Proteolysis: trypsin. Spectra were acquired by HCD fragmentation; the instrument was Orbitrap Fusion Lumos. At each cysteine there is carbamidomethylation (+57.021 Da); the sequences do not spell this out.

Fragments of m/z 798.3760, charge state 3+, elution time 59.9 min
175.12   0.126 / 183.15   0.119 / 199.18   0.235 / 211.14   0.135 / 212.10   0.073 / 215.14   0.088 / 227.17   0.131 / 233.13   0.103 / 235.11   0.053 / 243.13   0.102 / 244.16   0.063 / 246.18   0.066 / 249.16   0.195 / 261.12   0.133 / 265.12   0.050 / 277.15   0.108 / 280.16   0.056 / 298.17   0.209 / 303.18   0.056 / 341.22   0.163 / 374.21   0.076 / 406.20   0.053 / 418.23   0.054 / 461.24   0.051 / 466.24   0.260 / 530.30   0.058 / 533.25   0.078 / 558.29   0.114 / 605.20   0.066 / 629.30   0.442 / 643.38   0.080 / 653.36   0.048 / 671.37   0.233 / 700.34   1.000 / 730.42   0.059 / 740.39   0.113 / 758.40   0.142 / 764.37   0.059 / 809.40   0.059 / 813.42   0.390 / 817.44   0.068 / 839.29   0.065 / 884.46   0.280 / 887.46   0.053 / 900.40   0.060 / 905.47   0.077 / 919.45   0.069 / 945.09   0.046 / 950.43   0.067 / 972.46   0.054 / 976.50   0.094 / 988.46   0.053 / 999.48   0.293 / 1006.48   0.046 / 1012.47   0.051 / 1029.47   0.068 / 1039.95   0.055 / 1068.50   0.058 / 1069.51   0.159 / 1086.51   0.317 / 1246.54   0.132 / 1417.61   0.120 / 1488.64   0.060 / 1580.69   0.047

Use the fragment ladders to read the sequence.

The precursor m/z of 798.3760 at charge 3+ translates to a neutral mass of 2392.106 Da.

y ions, from the C-terminus, starting at water plus a proton (19.018):
y1 175.12: +156.10 = R
y2 303.18: +128.06 = Q
y3 466.24: +163.06 = Y
y4 629.30: +163.06 = Y
y5 700.34: +71.04 = A
y6 813.42: +113.08 = L/I
y7 884.46: +71.04 = A
y8 999.48: +115.02 = D
y9 1086.51: +87.03 = S
y10 1246.54: +160.03 = C(+57.02)
y12 1417.61: +171.07 = possibly G + N
y13 1488.64: +71.03 = A
MH+ exceeds the last y ion by 904.47, corresponding to unidentified residues

b series, N-terminal end first, starting from the mass of a proton (1.007):
b2 211.14: +210.13 = possibly L/I + P
b3 298.17: +87.03 = S
b5 558.29: +260.12 = possibly L/I + M(+15.99), or P + Y
b6 671.37: +113.08 = L/I
b7 758.40: +87.03 = S
b8 905.47: +147.07 = F
b9 976.50: +71.03 = A
b? 1580.69: +604.19 = unidentified residues

That gives <210.13>S<260.12>LSFA<171.07>CSDALAYYQR; these steps do not settle the rest. L = Leu or Ile.

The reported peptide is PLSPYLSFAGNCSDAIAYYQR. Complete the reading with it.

- PL: calculated 210.137, observed 210.13
- PY: calculated 260.116, observed 260.12
- GN: calculated 171.064, observed 171.07
Calculated mass 2392.116 Da; observed 2392.106 Da.

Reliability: 0.99
Ions assigned: 175.12 is y1; 303.18 is y2; 466.24 is y3; 629.30 is y4; 700.34 is y5; 813.42 is y6; 884.46 is y7; 999.48 is y8; 1086.51 is y9; 1246.54 is y10; 1417.61 is y12; 1488.64 is y13; 211.14 is b2; 298.17 is b3; 558.29 is b5; 671.37 is b6; 758.40 is b7; 905.47 is b8; 976.50 is b9; 1580.69 is b15; 1068.50 is y9-H2O; 280.16 is b3-H2O; 653.36 is b6-H2O; 740.39 is b7-H2O; 887.46 is b8-H2O; 183.15 is a2; 530.30 is a5; 643.38 is a6; 233.13 is PY-CO internal; 235.11 is SF internal; 249.16 is YL-CO internal; 261.12 is PY internal; 277.15 is YL internal; 374.21 is PYL internal; 461.24 is LSPY internal